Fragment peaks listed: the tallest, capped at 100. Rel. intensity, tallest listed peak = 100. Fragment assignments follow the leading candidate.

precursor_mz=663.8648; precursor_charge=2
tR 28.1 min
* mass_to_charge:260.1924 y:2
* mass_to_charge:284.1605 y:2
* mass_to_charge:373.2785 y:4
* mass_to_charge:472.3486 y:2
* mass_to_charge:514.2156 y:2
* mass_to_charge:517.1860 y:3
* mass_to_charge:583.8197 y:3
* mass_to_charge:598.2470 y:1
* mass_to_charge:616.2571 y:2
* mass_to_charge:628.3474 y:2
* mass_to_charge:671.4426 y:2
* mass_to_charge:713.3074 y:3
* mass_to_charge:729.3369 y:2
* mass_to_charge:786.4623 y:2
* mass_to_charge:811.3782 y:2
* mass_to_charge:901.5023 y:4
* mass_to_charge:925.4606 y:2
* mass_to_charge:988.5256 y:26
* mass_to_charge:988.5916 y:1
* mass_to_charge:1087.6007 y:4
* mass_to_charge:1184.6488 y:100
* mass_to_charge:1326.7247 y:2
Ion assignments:
260.1924	y2 +LK
373.2785	y3 +I
472.3486	y4 +V
671.4426	y6 +QA
786.4623	y7 +D
901.5023	y8 +D
988.5256	y9 +S
1087.6007	y10 +V
1184.6488	y11 +P
628.3474	y12^2 +A
583.8197	y11-18^2
1326.7247	p
284.1605	internal PVS
514.2156	internal PVSDD
Candidate: AAPVSDDQAVILK
Reliability: 99%
Not ruled out: nothing close
Calculated mass: 1325.7191 Da
Mass error: -3.0 ppm
Intensity explained: 91%
Order not fixed by the main ion series: Q8-A9, L12-K13

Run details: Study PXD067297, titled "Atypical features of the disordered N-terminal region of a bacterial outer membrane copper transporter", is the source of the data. Species: Caulobacter vibrioides NA1000. Sample conditions: strain: NA1000; medium: PYE. The protein sample was treated with trypsin for digestion. Instrument = timsTOF Pro.